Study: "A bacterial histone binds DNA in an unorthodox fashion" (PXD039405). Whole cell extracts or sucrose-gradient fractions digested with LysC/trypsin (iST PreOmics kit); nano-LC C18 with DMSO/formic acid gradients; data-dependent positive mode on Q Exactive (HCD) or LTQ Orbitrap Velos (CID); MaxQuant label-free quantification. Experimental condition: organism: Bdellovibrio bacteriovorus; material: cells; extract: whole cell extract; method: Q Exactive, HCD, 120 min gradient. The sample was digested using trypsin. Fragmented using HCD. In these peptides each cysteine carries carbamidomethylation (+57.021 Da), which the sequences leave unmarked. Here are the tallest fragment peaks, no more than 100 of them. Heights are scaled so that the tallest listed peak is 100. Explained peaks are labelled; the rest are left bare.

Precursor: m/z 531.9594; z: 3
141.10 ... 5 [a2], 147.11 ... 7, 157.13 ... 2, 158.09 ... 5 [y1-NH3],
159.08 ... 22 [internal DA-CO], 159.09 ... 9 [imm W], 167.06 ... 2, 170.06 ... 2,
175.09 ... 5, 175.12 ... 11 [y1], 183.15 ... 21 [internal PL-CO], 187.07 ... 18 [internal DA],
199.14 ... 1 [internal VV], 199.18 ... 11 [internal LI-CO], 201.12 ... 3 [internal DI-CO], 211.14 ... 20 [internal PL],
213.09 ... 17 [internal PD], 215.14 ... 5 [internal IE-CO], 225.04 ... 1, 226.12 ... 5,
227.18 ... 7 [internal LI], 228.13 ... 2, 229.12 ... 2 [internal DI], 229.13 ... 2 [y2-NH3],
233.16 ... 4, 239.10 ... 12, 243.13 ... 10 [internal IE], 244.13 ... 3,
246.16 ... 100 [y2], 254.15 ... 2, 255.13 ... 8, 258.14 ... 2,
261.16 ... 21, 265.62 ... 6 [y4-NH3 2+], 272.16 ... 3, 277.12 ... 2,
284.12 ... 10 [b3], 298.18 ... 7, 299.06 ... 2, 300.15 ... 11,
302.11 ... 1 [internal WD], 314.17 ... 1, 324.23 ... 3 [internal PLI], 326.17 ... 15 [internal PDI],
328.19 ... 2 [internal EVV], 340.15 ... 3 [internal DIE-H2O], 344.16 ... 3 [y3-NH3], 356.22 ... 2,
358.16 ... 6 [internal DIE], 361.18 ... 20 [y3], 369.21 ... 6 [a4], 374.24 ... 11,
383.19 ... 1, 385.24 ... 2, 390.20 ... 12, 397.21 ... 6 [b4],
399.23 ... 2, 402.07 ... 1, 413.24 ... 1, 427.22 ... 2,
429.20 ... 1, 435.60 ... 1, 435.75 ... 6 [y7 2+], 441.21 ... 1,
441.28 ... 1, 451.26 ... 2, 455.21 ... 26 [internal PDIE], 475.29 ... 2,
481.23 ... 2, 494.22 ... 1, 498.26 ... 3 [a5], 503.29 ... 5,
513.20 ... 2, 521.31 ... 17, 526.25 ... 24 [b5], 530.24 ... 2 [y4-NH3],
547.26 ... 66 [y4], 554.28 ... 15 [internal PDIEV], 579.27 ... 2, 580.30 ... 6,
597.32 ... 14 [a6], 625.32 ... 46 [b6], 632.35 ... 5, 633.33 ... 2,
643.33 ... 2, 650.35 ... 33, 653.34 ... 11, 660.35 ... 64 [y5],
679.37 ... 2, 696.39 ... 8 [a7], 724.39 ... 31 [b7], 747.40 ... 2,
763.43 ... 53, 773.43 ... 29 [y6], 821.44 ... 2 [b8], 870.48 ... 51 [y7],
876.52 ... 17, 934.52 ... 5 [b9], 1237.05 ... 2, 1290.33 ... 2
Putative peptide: APDIEVVPLIWDAR
Reliability: very high
Modifications: none
Molecular formula: C74H116N18O21
Calculated monoisotopic mass: 1592.8562 Da
Explained intensity: 70%
Backbone bonds with an ion: 11 of 13
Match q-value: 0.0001
From protein: UgpQ protein (ugpQ, Q6MJG0)
Protein positions: 224-237
Organism: Bdellovibrio bacteriovorus
Order not fixed by the main ion series: A1-D3